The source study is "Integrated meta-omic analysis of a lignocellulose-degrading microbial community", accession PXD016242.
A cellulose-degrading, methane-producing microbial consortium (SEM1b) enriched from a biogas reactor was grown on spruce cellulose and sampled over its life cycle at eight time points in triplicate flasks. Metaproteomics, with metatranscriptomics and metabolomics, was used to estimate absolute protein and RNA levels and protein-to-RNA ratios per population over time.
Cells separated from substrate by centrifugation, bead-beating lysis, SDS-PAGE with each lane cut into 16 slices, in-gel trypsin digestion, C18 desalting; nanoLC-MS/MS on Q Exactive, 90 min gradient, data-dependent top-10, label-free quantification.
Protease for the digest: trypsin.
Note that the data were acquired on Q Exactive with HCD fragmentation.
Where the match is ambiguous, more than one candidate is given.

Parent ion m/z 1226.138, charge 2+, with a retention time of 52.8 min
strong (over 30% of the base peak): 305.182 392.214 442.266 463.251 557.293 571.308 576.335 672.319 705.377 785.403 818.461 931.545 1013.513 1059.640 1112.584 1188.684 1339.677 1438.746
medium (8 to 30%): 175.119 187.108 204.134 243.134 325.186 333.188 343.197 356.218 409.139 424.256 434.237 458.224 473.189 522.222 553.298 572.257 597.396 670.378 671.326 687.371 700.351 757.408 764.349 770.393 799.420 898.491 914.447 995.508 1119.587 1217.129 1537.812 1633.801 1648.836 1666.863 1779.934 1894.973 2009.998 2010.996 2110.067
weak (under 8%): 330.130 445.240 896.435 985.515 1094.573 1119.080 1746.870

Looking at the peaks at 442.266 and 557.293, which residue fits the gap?
Measured gap 115.027 versus residue mass 115.027: a match to aspartate (D).

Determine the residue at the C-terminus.
Lysine (K)

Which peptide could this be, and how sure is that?
DVKVDDIEVVC[Trioxidation]EKLLEIASTGK
Chance of being right: 90%
Competing matches: none

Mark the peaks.
187.108 a2
204.134 y2
243.134 int(IE)
305.182 y3
325.186 b3-18
330.130 int(VDD)
343.197 b3
356.218 int(LLE)
392.214 y4
409.139 int(C[Trioxidation]EK)
424.256 b4-18
442.266 b4
445.240 y5-18
458.224 int(KVDD)
463.251 y5
473.189 int(DDIE)
522.222 int(C[Trioxidation]EKL)
557.293 b5
576.335 y6
672.319 b6
687.371 y7-18
705.377 y7
757.408 a7
785.403 b7
818.461 y8
896.435 b8-18
914.447 b8
931.545 y9
985.515 a9
995.508 b9-18
1013.513 b9
1059.640 y10
1094.573 b10-18
1112.584 b10
1119.080 y20^2+
1119.587 y20^2+ isotope
1188.684 y11
1217.129 parent-18^2+
1339.677 y12
1438.746 y13
1537.812 y14
1633.801 b14
1648.836 y15-18
1666.863 y15
1746.870 b15
1779.934 y16
1894.973 y17
2009.998 y18
2010.996 y18 isotope

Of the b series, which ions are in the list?
b3, b4, b5, b6, b7, b8, b9, b10, b14 and b15.

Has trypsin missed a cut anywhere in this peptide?
The sequence shows 2: after K3 and K13.